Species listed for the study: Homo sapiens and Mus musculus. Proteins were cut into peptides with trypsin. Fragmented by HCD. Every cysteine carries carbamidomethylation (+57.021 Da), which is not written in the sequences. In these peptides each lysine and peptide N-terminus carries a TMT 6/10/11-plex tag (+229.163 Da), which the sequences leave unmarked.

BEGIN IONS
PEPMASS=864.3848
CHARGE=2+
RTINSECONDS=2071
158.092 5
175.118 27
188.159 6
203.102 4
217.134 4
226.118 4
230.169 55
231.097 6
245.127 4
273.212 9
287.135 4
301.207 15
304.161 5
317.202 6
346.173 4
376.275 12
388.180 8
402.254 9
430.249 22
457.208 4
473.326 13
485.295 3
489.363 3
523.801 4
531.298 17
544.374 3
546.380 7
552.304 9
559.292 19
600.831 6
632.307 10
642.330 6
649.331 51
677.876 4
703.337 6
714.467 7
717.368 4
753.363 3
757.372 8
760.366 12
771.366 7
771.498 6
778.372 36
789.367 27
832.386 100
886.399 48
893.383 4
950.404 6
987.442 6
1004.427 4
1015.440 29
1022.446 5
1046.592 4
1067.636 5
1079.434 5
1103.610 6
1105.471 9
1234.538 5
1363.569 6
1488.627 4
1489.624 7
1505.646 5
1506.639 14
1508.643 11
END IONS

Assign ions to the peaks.
158.092 y1-NH3, 175.118 y1, 230.169 cleaved tag, 273.212 a1, 287.135 y2-NH3, 301.207 b1, 304.161 y2, 346.173 int. PFT, 388.180 y3-NH3, 402.254 a2, 430.249 b2, 531.298 a3, 559.292 b3, 632.307 y5-NH3, 642.330 b4-CH4SO, 649.331 y5, 760.366 y6-H2O, 771.366 b5-CH4SO, 778.372 y6, 832.386 parent-CH4SO²⁺, 886.399 b6-CH4SO, 950.404 b6, 1004.427 y8-H2O, 1015.440 b7-CH4SO, 1022.446 y8, 1079.434 b7, 1105.471 y9-CH4SO, 1363.569 y11-CH4SO

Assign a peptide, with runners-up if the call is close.
- AEEM(ox)EDEPFTER	firm

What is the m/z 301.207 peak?
The ion at m/z 301.207 is b1, corresponding to the first residue (A), charge 1+.

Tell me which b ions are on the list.
b1, b2, b3, b6 and b7.